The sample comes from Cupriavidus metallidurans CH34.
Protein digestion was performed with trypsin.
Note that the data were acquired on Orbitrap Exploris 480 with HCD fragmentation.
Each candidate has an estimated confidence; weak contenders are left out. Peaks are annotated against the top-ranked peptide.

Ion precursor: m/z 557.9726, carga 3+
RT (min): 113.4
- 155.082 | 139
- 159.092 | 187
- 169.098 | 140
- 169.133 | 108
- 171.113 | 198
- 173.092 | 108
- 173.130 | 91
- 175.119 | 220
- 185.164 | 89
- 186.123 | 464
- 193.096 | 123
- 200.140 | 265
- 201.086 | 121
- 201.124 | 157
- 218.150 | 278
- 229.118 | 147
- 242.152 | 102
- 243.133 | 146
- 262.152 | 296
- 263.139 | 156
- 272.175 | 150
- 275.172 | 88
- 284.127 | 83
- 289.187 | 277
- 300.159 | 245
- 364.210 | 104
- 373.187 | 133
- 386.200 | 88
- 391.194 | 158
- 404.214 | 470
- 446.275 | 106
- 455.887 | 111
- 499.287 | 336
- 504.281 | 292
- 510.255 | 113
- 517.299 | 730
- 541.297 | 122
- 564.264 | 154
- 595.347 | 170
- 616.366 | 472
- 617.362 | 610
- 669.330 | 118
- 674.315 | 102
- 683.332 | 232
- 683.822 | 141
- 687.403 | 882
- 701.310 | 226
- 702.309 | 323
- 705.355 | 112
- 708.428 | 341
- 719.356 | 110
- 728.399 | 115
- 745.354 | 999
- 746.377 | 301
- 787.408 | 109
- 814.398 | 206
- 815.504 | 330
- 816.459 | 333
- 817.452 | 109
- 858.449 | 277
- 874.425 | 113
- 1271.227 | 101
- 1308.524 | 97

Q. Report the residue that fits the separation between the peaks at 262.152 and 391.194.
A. The gap is 129.042, which matches glutamate (E), residue mass 129.043.

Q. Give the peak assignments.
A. 175.119 y_1 +R; 262.152 y_2 +S; 391.194 y_3 +E; 504.281 y_4 +L; 617.362 y_5 +L; 186.123 b_2 +KG; 701.310 b_7; 814.398 b_8 +L; 373.187 y_3-H2O; 728.399 y_6-NH3; 364.210 y_6-H2O++; 169.098 b_2-NH3; 272.175 a_3

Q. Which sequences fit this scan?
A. {"KGNTGENLLQLLESR": "99%"}

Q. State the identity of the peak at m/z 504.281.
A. The peak at m/z 504.281 is y_4: the last 4 residues (LESR), charge 1+.

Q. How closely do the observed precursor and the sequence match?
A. We calculate m/z 557.9723, so the error is +0.5 ppm.

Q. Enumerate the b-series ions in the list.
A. b2, b7 and b8.